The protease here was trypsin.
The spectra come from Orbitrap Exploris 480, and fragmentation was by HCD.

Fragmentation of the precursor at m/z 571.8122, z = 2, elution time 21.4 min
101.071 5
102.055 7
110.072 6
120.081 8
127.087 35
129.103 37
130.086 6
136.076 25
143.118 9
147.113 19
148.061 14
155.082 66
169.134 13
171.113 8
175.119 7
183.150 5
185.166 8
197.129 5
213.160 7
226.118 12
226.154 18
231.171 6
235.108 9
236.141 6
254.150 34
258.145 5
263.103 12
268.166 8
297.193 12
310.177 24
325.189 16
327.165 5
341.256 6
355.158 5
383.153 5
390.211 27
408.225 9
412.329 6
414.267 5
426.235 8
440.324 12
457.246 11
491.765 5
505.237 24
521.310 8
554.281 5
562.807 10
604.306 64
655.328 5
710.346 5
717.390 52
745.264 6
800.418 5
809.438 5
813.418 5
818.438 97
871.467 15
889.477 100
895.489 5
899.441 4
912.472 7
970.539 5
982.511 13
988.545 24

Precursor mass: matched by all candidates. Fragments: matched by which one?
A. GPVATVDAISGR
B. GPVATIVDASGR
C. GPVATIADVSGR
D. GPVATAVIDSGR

Chosen: B (GPVATIVDASGR).

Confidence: confident, 99%
What each peak is: 175.119 y1, 390.211 y4, 505.237 y5, 604.306 y6, 717.390 y7, 818.438 y8, 889.477 y9, 988.545 y10, 155.082 b2, 254.150 b3, 325.189 b4, 426.235 b5, 871.467 y9-18, 970.539 y10-18, 236.141 b3-18, 408.225 b5-18, 521.310 b6-18, 127.087 a2, 226.154 a3, 297.193 a4, 562.807 parent-18(2+), 143.118 internal VA-28, 169.134 internal PV-28, 171.113 internal VA, 185.166 internal IV-28, 197.129 internal PV, 213.160 internal IV, 268.166 internal PVA